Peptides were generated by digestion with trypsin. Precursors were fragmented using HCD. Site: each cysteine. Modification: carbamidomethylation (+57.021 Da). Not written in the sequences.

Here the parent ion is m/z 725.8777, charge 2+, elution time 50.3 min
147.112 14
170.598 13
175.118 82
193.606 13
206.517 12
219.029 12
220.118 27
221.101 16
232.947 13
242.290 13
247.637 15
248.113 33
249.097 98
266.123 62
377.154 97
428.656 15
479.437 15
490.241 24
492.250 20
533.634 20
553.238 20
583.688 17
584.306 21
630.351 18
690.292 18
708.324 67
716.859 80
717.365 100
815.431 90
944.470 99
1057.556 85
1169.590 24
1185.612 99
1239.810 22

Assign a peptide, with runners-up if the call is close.
QHQIEGQGVALDR
Match confidence: 90%

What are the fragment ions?
y1+ at 175.118, b2-H2O+ at 248.113, b2-NH3+ at 249.097, b2+ at 266.123, b3-NH3+ at 377.154, b4-NH3+ at 490.241, y11-H2O++ at 584.306, y6+ at 630.351, prec-H2O++ at 716.859, prec-H2O++ iso1 at 717.365, y8+ at 815.431, y9+ at 944.470, y10+ at 1057.556, y11+ at 1185.612

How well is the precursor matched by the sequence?
The calculated m/z comes out at 725.8735, for an error of +5.8 ppm.

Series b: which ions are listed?
b2.